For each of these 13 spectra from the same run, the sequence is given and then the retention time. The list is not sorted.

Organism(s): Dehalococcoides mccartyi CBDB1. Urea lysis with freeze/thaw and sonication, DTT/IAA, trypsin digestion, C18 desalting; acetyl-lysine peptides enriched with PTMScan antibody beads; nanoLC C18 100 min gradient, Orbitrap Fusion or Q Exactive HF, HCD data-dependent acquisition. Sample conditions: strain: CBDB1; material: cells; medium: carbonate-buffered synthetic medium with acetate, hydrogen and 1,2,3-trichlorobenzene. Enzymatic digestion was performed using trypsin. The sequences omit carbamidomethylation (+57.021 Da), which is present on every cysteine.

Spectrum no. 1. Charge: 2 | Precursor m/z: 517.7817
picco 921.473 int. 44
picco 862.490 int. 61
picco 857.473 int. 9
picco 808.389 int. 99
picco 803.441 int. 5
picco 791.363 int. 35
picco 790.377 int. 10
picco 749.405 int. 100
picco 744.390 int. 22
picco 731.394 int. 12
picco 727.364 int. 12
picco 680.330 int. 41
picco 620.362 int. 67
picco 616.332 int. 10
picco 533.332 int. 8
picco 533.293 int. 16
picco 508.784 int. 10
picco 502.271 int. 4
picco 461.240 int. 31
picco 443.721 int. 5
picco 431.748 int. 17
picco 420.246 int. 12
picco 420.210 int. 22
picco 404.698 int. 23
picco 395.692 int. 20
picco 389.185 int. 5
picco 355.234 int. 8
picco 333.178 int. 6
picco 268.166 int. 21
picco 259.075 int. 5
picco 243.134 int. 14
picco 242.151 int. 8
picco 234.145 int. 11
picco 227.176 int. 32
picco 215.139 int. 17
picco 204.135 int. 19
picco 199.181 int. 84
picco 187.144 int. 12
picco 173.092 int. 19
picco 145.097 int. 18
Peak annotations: [(204.135, "y2+ +GK"), (333.178, "y3+ +E"), (420.210, "y4+ +S"), (533.293, "y5+ +L"), (680.330, "y6+ +M[Oxidation]"), (808.389, "y7+ +Q"), (404.698, "y7++"), (921.473, "y8+ +L"), (461.240, "y8++"), (227.176, "b2+ +IL"), (355.234, "b3+ +Q"), (502.271, "b4+ +M[Oxidation]"), (616.332, "y6-CH4SO+"), (744.390, "y7-CH4SO+"), (790.377, "y7-H2O+"), (791.363, "y7-NH3+"), (395.692, "y7-H2O++"), (857.473, "y8-CH4SO+"), (199.181, "a2+"), (242.151, "int LQ"), (389.185, "int LQM[Oxidation]")]
Likeliest peptide: ILQM[Oxidation]LSEGK [firm]
Probably co-isolated: ATIESLSVSK (2+, m/z 517.79): b2+ 173.092, y2+ 234.145, y4+ 420.246, y5+ 533.332, y6+ 620.362, y7+ 749.405, y8+ 862.490
Recorded at 38.1 min

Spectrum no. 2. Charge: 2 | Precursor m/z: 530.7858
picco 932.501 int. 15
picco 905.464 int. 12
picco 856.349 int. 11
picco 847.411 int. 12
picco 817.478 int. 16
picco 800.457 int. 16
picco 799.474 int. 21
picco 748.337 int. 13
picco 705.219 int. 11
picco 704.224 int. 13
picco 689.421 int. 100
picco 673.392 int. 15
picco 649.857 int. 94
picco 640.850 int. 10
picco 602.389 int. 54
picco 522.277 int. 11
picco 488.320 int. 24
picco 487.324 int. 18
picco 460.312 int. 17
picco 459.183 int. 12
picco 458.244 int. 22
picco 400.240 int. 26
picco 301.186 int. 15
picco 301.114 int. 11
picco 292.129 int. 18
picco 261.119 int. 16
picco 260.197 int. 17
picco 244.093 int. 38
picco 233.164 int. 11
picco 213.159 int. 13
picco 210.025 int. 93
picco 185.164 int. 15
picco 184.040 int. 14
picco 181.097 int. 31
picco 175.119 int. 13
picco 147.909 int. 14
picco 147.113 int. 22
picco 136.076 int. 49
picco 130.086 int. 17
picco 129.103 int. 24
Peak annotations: [(147.113, "y1+ +K"), (260.197, "y2+ +L"), (460.312, "y4+ +SL"), (602.389, "y6+ +AA"), (689.421, "y7+ +S"), (817.478, "y8+ +Q"), (932.501, "y9+ +D"), (244.093, "b3+ +AGD"), (459.183, "b5+ +QS"), (129.103, "y1-H2O+"), (130.086, "y1-NH3+"), (799.474, "y8-H2O+"), (800.457, "y8-NH3+"), (400.240, "y8-H2O++"), (458.244, "y9-NH3++"), (522.277, "p-NH3++"), (301.114, "int GDQ")]
Likeliest peptide: AGDQSAASLLK [firm]
Recorded at 37.9 min

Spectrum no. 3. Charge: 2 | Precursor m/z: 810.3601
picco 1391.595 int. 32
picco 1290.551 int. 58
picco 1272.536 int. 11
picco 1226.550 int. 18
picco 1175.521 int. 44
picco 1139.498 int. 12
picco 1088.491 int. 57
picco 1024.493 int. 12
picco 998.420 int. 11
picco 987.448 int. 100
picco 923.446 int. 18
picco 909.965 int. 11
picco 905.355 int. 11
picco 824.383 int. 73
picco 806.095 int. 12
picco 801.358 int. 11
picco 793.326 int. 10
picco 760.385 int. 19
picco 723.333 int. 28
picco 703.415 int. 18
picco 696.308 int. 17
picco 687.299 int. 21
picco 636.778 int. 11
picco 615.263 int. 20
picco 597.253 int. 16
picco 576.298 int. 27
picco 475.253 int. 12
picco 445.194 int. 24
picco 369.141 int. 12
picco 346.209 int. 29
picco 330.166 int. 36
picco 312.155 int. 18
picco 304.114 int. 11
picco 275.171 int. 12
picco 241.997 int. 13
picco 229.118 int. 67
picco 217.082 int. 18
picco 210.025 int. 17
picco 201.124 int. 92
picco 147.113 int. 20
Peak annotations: [(147.113, "y1+ +K"), (275.171, "y2+ +Q"), (346.209, "y3+ +A"), (475.253, "y4+ +E"), (576.298, "y5+ +T"), (723.333, "y6+ +M[Oxidation]"), (824.383, "y7+ +T"), (987.448, "y8+ +Y"), (1088.491, "y9+ +T"), (1175.521, "y10+ +S"), (1290.551, "y11+ +D"), (1391.595, "y12+ +T"), (696.308, "y12++"), (229.118, "b2+ +DL"), (330.166, "b3+ +T"), (445.194, "b4+ +D"), (760.385, "y7-CH4SO+"), (923.446, "y8-CH4SO+"), (1024.493, "y9-CH4SO+"), (1226.550, "y11-CH4SO+"), (1272.536, "y11-H2O+"), (636.778, "y11-H2O++"), (687.299, "y12-H2O++"), (312.155, "b3-H2O+"), (615.263, "b6-H2O+"), (201.124, "a2+"), (801.358, "p-H2O++"), (217.082, "int TD"), (304.114, "int TDS")]
Likeliest peptide: DLTDSTYTM[Oxidation]TEAQK [firm]
Recorded at 39.7 min

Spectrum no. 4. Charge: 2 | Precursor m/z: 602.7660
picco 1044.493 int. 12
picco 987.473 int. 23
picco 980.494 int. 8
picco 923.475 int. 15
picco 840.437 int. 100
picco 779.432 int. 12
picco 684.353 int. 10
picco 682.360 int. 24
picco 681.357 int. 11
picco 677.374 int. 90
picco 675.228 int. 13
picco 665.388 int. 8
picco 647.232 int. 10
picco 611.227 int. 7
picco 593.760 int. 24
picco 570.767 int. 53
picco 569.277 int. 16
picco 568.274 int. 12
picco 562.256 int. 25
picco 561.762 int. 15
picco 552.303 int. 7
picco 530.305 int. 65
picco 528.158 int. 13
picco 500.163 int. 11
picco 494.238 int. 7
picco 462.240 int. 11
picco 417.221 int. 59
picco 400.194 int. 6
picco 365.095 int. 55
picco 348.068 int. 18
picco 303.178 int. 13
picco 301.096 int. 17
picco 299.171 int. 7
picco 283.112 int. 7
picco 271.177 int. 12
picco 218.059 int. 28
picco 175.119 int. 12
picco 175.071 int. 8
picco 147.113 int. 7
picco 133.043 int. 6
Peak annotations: [(175.119, "y1+ +R"), (303.178, "y2+ +Q"), (417.221, "y3+ +N"), (530.305, "y4+ +I"), (677.374, "y5+ +F"), (840.437, "y6+ +Y"), (987.473, "y7+ +M[Oxidation]"), (494.238, "y7++"), (1044.493, "y8+ +G"), (218.059, "b2+ +CG"), (365.095, "b3+ +M[Oxidation]"), (528.158, "b4+ +Y"), (675.228, "b5+ +F"), (400.194, "y3-NH3+"), (923.475, "y7-CH4SO+"), (462.240, "y7-CH4SO++"), (980.494, "y8-CH4SO+"), (301.096, "b3-CH4SO+"), (611.227, "b5-CH4SO+"), (133.043, "a1+"), (500.163, "a4+"), (647.232, "a5+"), (570.767, "p-CH4SO++"), (593.760, "p-H2O++")]
Likeliest peptide: CGM[Oxidation]YFINQR [firm]
Recorded at 43.5 min

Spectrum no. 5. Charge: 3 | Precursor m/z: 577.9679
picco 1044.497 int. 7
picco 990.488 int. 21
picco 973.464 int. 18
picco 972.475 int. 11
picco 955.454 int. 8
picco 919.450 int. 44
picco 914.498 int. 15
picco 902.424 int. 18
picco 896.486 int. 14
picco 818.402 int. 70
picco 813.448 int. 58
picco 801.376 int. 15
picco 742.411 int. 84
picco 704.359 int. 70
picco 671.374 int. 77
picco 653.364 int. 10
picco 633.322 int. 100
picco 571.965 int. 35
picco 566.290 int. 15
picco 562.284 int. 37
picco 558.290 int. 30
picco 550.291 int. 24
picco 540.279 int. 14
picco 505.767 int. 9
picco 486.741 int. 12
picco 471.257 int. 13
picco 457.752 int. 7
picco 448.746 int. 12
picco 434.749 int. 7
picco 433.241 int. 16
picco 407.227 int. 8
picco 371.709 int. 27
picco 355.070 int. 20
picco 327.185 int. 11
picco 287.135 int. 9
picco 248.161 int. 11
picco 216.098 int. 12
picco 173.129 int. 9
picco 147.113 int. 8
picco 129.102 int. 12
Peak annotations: [(147.113, "y1+ +K"), (248.161, "y2+ +T"), (433.241, "y4+ +NA"), (562.284, "y5+ +E"), (633.322, "y6+ +A"), (704.359, "y7+ +A"), (818.402, "y8+ +N"), (919.450, "y9+ +T"), (990.488, "y10+ +A"), (471.257, "b5+"), (558.290, "b6+ +S"), (671.374, "b7+ +L"), (742.411, "b8+ +A"), (371.709, "b8++"), (813.448, "b9+ +A"), (407.227, "b9++"), (914.498, "b10+ +T"), (457.752, "b10++"), (550.291, "b12++ +NA"), (129.102, "y1-H2O+"), (801.376, "y8-NH3+"), (902.424, "y9-NH3+"), (972.475, "y10-H2O+"), (973.464, "y10-NH3+"), (486.741, "y10-H2O++"), (1044.497, "y11-NH3+"), (540.279, "b6-H2O+"), (653.364, "b7-H2O+"), (327.185, "b7-H2O++"), (896.486, "b10-H2O+"), (448.746, "b10-H2O++"), (505.767, "b11-H2O++"), (571.965, "p-H2O+++"), (216.098, "int TN"), (287.135, "int ATN")]
Likeliest peptide: KAEAASLAATNAAENATK [firm]
Recorded at 38.0 min

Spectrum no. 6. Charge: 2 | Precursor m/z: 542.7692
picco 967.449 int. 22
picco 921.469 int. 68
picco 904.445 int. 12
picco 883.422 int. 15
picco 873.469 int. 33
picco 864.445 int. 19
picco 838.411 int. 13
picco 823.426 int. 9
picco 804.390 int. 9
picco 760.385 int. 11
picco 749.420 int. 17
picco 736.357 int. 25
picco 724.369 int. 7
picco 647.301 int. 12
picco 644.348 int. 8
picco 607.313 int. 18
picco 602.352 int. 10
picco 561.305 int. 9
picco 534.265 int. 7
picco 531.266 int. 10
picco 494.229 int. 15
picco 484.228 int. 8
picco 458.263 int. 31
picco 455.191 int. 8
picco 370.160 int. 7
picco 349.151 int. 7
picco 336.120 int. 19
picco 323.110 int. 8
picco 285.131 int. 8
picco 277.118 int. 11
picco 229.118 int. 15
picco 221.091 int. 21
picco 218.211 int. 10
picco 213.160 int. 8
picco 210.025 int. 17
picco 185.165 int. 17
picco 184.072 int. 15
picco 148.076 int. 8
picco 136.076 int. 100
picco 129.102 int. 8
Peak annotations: [(602.352, "y5+"), (749.420, "y6+ +F"), (864.445, "y7+ +D"), (921.469, "y8+ +G"), (221.091, "b2+ +YG"), (336.120, "b3+ +D"), (724.369, "b6+ +FKL"), (838.411, "b7+ +N"), (967.449, "b8+ +E"), (484.228, "b8++"), (229.118, "y2-H2O+"), (904.445, "y8-NH3+"), (136.076, "imm Y")]
Likeliest peptide: YGDFKLNEV [firm]
Recorded at 61.7 min

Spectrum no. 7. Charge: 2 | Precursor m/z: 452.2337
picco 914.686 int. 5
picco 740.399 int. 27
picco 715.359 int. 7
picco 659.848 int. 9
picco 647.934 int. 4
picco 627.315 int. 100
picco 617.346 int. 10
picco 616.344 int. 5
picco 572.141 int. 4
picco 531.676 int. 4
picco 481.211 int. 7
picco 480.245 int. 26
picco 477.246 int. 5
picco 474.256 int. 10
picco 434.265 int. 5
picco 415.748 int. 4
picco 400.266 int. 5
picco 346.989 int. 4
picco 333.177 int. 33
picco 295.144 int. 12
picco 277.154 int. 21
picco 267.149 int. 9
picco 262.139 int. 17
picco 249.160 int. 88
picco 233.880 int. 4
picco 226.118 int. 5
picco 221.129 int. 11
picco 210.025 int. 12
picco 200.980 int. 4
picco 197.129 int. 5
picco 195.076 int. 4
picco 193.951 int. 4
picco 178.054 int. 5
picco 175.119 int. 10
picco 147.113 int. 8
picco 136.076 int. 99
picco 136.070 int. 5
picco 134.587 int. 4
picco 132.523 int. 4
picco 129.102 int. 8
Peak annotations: [(147.113, "y1+ +K"), (262.139, "y2+ +D"), (333.177, "y3+ +A"), (480.245, "y4+ +F"), (627.315, "y5+ +F"), (740.399, "y6+ +L"), (277.154, "b2+ +YL"), (129.102, "y1-H2O+"), (249.160, "a2+"), (267.149, "int FF-CO"), (295.144, "int FF"), (481.211, "int FFAD"), (136.076, "imm Y")]
Likeliest peptide: YLFFADK [firm]
Recorded at 67.7 min

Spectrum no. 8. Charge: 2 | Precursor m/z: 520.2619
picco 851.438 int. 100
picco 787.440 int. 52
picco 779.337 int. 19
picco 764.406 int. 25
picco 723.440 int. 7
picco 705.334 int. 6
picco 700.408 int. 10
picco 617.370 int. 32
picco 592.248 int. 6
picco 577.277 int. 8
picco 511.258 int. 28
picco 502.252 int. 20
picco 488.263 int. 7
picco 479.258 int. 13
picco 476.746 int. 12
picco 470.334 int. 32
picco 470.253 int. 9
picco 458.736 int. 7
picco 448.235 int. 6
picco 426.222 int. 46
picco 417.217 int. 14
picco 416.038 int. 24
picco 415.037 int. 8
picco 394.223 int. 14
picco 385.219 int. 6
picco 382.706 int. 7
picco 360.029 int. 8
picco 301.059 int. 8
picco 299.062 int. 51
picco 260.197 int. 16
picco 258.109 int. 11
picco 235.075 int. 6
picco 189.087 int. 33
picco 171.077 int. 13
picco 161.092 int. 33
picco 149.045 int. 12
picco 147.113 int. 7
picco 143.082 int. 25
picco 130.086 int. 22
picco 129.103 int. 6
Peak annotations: [(147.113, "y1+ +K"), (260.197, "y2+ +I"), (470.334, "y4+ +PI"), (617.370, "y5+ +M[Oxidation]"), (764.406, "y6+ +M[Oxidation]"), (382.706, "y6++"), (851.438, "y7+ +S"), (426.222, "y7++"), (476.746, "y8++ +T"), (189.087, "b2+ +ST"), (129.103, "y1-H2O+"), (130.086, "y1-NH3+"), (700.408, "y6-CH4SO+"), (787.440, "y7-CH4SO+"), (394.223, "y7-CH4SO++"), (417.217, "y7-H2O++"), (171.077, "b2-H2O+"), (258.109, "b3-H2O+"), (161.092, "a2+"), (488.263, "p-CH4SO++"), (511.258, "p-H2O++"), (235.075, "int SM[Oxidation]")]
Likeliest peptide: STSM[Oxidation]M[Oxidation]PIIK [firm]
Recorded at 23.7 min

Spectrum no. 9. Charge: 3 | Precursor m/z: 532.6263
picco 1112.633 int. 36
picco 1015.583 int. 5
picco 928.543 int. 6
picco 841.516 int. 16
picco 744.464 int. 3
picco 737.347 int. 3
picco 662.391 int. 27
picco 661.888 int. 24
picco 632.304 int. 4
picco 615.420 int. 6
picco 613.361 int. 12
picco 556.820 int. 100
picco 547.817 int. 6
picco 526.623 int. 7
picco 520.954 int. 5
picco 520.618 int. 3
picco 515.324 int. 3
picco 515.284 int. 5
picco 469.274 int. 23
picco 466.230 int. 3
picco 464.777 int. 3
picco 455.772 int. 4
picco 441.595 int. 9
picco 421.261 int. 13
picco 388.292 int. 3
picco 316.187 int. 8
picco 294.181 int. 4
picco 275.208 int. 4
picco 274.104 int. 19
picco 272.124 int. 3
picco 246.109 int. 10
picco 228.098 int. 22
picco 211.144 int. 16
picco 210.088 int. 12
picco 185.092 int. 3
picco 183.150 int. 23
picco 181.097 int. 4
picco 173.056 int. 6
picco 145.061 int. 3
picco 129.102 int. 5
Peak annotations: [(275.208, "y2+ +KK"), (388.292, "y3+ +L"), (615.420, "y5+ +NI"), (744.464, "y6+ +E"), (841.516, "y7+ +P"), (421.261, "y7++"), (928.543, "y8+ +S"), (464.777, "y8++"), (1015.583, "y9+ +S"), (1112.633, "y10+ +P"), (556.820, "y10++"), (613.361, "y11++ +L"), (661.888, "y12++ +P"), (441.595, "y12+++"), (173.056, "b2+ +DG"), (274.104, "b3+ +T"), (129.102, "y1-H2O+"), (455.772, "y8-H2O++"), (547.817, "y10-H2O++"), (466.230, "b5-H2O+"), (737.347, "b8-H2O+"), (145.061, "a2+"), (246.109, "a3+"), (526.623, "p-H2O+++"), (183.150, "int PL-CO"), (185.092, "int PS"), (211.144, "int PL"), (272.124, "int PSS"), (662.391, "y12++ isotope")]
Likeliest peptide: DGTPLPSSPENILKK [firm]
Recorded at 57.4 min

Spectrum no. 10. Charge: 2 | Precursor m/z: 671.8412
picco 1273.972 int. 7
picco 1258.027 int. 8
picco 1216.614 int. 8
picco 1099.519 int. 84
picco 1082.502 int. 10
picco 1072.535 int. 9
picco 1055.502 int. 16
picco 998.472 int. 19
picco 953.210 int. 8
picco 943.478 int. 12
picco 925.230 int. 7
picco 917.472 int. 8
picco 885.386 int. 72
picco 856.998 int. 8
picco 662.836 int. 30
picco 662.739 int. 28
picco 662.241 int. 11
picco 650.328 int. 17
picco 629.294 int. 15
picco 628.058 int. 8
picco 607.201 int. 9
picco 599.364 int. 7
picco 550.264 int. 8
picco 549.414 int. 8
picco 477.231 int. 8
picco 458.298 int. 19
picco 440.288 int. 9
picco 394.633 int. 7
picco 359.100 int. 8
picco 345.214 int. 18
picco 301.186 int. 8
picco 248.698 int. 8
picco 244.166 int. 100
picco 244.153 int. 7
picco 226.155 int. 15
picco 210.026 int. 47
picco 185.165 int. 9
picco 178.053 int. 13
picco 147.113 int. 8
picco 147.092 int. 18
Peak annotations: [(147.113, "y1+ +K"), (244.166, "y2+ +P"), (345.214, "y3+ +T"), (458.298, "y4+ +I"), (1072.535, "y9+"), (885.386, "b7+"), (998.472, "b8+ +I"), (1099.519, "b9+ +T"), (550.264, "b9++"), (226.155, "y2-H2O+"), (440.288, "y4-H2O+"), (1055.502, "y9-NH3+"), (1082.502, "b9-NH3+"), (662.836, "p-H2O++")]
Likeliest peptide: NREPSWDITPK [firm]
Recorded at 45.2 min

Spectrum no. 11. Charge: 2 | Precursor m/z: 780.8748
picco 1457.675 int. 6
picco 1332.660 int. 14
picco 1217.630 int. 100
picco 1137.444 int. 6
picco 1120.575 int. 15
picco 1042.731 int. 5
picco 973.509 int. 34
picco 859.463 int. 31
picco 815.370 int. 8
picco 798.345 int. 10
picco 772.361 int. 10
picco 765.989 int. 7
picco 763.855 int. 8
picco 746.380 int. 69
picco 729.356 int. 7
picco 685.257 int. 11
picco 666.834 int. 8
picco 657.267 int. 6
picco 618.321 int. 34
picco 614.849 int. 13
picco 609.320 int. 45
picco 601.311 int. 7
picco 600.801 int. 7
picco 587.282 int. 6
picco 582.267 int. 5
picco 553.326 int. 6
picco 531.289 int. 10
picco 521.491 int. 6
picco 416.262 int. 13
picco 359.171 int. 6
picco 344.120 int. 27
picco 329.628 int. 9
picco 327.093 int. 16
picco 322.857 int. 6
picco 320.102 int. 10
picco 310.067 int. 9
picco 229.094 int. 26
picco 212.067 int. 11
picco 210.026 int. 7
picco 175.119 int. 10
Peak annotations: [(175.119, "y1+ +R"), (416.262, "y3+ +QI"), (531.289, "y4+ +D"), (618.321, "y5+ +S"), (746.380, "y6+ +Q"), (859.463, "y7+ +I"), (973.509, "y8+ +N"), (1120.575, "y9+ +F"), (1217.630, "y10+ +P"), (609.320, "y10++"), (1332.660, "y11+ +D"), (666.834, "y11++"), (229.094, "b2+ +NN"), (344.120, "b3+ +D"), (815.370, "b7+"), (729.356, "y6-NH3+"), (600.801, "y10-NH3++"), (212.067, "b2-NH3+"), (327.093, "b3-NH3+"), (685.257, "b6-NH3+"), (798.345, "b7-NH3+"), (772.361, "p-NH3++"), (359.171, "int PFN")]
Likeliest peptide: NNDPFNIQSDQIR [firm]
Recorded at 60.9 min

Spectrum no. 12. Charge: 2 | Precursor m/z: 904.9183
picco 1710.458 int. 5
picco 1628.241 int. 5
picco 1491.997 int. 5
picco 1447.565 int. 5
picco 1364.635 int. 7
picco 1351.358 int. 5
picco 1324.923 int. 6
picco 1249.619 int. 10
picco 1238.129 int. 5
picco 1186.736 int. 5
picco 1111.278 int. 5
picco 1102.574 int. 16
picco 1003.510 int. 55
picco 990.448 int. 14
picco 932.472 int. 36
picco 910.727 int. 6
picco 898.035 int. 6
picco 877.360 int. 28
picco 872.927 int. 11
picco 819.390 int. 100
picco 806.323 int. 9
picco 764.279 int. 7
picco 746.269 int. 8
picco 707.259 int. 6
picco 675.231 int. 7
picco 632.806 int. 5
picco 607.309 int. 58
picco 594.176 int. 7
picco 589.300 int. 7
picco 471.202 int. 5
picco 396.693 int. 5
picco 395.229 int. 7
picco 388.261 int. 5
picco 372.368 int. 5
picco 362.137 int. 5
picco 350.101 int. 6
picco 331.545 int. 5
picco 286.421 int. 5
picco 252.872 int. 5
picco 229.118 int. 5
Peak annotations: [(395.229, "y3+ +TFK"), (607.309, "y5+ +PD"), (819.390, "y7+ +PD"), (932.472, "y8+ +L"), (1003.510, "y9+ +A"), (1102.574, "y10+ +V"), (1249.619, "y11+ +M[Oxidation]"), (1364.635, "y12+ +D"), (229.118, "b2+ +ID"), (707.259, "b6+"), (806.323, "b7+ +V"), (877.360, "b8+ +A"), (990.448, "b9+ +L"), (589.300, "y5-H2O+"), (350.101, "int SDM[Oxidation]"), (362.137, "int DM[Oxidation]V")]
Likeliest peptide: IDESDM[Oxidation]VALPDPDTFK [firm]
Recorded at 74.1 min

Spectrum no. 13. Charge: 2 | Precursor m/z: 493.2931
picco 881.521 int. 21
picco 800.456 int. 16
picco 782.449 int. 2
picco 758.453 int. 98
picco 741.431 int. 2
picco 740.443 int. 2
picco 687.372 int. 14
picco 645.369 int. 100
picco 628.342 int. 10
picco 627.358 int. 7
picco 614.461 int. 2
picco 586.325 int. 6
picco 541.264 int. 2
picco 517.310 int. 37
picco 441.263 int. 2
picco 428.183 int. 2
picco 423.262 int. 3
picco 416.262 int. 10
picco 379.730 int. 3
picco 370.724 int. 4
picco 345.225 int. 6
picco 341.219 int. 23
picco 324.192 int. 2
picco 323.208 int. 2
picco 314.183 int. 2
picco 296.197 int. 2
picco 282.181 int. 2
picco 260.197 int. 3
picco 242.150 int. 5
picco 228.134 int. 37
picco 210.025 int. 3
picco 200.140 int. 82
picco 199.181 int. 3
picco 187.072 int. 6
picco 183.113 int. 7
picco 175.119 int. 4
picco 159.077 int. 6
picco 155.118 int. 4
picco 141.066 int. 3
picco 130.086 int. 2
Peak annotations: [(175.119, "y1+ +R"), (345.225, "y3+ +GL"), (416.262, "y4+ +A"), (517.310, "y5+ +T"), (645.369, "y6+ +Q"), (758.453, "y7+ +I"), (379.730, "y7++"), (228.134, "b2+ +NL"), (341.219, "b3+ +I"), (627.358, "y6-H2O+"), (628.342, "y6-NH3+"), (314.183, "y6-H2O++"), (740.443, "y7-H2O+"), (741.431, "y7-NH3+"), (370.724, "y7-H2O++"), (323.208, "b3-H2O+"), (324.192, "b3-NH3+"), (200.140, "a2+"), (242.150, "int IQ")]
Likeliest peptide: NLIQTAGLR [firm]
Recorded at 50.8 min